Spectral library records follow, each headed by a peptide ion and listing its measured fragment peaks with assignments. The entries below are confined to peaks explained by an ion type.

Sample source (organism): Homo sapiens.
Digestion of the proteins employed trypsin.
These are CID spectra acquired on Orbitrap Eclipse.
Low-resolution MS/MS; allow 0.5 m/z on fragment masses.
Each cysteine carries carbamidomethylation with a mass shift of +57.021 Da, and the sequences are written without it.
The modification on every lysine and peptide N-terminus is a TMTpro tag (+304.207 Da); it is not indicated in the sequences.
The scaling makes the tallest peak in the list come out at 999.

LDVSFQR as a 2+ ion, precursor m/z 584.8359
418.34 107 b1+
533.34 868 b2+
534.35 92 b2+ isotope
614.44 144 b3-H2O+
618.33 98 y5-H2O+
632.37 104 b3+
636.41 999 y5+
637.39 161 y5+ isotope
719.44 170 b4+
751.37 120 y6+
994.53 165 b6+
Probability: 0.95

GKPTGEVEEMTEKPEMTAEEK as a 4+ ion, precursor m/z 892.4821
451.28 143 y1+
704.06 153 b8++
709.48 106 y3+
768.57 246 b9++
777.30 999 b13+++
833.83 139 b10++
852.73 272 b15+++
864.51 233 y5-NH3+
874.53 211 b3-NH3+
875.52 140 b3-NH3+ isotope
949.03 144 b12++
953.68 118 b18+++
996.76 183 b19+++
1039.73 180 b20+++
1081.27 119 y13++
1136.48 733 y14-H2O++
1165.12 119 b13++
1238.66 294 y8+
1239.63 149 y8+ isotope
Probability: 0.99